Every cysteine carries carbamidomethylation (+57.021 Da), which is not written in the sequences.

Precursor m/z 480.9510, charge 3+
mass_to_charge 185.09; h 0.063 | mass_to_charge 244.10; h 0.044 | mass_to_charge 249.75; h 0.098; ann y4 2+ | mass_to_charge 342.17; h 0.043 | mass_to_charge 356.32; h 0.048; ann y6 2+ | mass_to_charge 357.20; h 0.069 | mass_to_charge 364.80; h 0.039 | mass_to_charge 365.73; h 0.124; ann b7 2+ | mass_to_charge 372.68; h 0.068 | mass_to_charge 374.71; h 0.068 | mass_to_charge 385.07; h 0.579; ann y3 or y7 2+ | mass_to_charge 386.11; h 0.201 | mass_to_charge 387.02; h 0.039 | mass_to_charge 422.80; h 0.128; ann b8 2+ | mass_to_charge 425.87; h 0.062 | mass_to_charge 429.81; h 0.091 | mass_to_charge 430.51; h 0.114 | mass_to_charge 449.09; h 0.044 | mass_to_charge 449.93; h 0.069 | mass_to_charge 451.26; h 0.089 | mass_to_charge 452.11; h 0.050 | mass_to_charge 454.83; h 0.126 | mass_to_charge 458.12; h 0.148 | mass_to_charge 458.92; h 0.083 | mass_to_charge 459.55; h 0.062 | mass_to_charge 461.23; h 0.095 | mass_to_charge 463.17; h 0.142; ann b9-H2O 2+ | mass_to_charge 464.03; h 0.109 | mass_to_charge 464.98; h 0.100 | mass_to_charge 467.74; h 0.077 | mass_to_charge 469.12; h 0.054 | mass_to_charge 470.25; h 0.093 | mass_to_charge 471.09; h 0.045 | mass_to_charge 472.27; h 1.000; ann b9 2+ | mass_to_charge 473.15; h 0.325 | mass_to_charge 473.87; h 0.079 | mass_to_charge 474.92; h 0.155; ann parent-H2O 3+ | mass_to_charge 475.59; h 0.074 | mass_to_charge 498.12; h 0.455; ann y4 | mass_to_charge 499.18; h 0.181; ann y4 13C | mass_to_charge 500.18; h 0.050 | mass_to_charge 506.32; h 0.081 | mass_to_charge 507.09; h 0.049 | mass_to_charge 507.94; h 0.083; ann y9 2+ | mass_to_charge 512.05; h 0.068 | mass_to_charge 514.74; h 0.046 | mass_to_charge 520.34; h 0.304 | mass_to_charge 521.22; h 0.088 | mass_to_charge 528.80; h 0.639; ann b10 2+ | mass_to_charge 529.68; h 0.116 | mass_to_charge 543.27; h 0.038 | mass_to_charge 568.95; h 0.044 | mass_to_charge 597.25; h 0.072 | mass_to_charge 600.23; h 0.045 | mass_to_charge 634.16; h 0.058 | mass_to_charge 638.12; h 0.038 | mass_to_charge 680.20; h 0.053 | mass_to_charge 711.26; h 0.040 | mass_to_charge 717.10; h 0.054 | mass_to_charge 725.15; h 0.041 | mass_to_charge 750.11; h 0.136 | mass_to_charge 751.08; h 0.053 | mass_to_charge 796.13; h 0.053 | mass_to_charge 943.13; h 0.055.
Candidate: KANLM(+15.99)VGNVLPLR (very high)
Mods: oxidation on M5
Precursor error: +2.0 ppm
Order not shown by the fragments: K1-L4, M5-G7, P11-R13

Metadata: Protease used: trypsin. Spectra were acquired by CID fragmentation. Fragment masses are of low resolution, good to about 0.5 m/z.